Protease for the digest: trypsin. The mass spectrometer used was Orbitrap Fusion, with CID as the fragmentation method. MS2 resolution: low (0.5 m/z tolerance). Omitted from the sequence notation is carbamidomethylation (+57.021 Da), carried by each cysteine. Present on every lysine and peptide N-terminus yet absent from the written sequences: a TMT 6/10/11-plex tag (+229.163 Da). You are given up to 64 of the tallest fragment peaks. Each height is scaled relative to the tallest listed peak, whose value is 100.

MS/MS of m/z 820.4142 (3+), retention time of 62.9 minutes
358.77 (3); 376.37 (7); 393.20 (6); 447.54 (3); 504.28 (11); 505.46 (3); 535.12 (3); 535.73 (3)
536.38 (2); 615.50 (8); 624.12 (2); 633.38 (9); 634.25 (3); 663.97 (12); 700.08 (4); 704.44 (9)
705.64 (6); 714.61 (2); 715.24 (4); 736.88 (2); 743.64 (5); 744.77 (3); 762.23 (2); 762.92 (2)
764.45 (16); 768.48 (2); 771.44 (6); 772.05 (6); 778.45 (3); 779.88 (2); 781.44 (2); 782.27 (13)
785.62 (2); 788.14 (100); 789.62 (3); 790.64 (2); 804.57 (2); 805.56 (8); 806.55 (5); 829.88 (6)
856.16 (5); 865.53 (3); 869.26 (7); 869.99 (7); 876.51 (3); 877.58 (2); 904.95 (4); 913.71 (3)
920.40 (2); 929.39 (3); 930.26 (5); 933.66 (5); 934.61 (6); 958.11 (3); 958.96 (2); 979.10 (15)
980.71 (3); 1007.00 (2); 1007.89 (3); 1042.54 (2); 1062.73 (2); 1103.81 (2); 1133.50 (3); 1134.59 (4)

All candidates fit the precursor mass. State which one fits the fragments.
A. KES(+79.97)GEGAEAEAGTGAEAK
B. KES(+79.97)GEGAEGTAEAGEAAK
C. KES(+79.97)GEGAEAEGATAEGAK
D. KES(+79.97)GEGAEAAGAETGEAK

Answer: C
Counting the matched b and y ions gives 12 for A, 11 for B, 16 for C and 13 for D.

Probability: 99%
Fragment ions:
b2²⁺	358.77
y1	376.37
y3	504.28
y3+i	505.46
y4	633.38
y4+i	634.25
b8²⁺	663.97
y5	704.44
b11-H3PO4²⁺	743.64
parent-H3PO4³⁺	788.14
y6	805.56
y6+i	806.55
y7	876.51
y7+i	877.58
y8	933.66
b16-H3PO4²⁺	958.11
y9	1062.73